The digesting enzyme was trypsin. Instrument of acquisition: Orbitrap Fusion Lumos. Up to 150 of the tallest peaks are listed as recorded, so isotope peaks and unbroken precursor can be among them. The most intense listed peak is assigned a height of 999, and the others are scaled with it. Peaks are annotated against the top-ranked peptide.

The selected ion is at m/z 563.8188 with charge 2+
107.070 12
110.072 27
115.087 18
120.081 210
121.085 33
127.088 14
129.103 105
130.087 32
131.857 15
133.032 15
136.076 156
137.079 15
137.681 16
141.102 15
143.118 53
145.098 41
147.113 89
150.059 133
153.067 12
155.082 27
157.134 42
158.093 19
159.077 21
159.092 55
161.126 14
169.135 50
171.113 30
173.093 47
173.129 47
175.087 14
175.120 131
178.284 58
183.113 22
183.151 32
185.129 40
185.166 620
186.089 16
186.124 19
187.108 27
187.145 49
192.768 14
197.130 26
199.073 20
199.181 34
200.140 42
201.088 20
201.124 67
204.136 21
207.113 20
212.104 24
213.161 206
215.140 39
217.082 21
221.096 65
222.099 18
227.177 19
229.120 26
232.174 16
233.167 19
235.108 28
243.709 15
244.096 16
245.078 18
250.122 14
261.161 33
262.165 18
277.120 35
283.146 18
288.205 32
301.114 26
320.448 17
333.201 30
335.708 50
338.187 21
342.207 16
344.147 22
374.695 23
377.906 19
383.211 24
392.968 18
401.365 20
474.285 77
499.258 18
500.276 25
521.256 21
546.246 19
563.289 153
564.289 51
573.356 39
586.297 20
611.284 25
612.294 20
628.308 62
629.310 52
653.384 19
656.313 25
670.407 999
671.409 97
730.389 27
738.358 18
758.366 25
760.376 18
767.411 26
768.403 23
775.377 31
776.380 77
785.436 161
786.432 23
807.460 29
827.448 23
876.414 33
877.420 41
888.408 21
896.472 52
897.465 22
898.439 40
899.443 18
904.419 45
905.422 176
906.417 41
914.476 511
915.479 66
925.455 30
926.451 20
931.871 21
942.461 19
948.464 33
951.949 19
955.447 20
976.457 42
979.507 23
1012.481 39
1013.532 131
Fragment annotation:
175.120: y1
288.205: y2
474.285: y3
573.356: y4
670.407: y5
335.708: y5 2+
785.436: y6
914.476: y7
213.161: b2
342.207: b3
158.093: y1-NH3
653.384: y5-NH3
768.403: y6-NH3
896.472: y7-H2O
185.166: a2
169.135: int(PV-CO)
197.130: int(PV)
201.124: int(VE-CO)
217.082: int(ED-CO)
229.120: int(VE)
245.078: int(ED)
344.147: int(VED)
383.211: int(PVW)
159.092: imm. W
671.409: y5 iso1
786.432: y6 iso1
915.479: y7 iso1
First choice: LVEDPVWIR, 99%
Calculated monoisotopic mass: 1125.6182 Da; Precursor error: +4.3 ppm; Bonds covered: 7 of 8; Measured neutral mass: 1125.623 Da; Order not fixed by the main ion series: L1-V2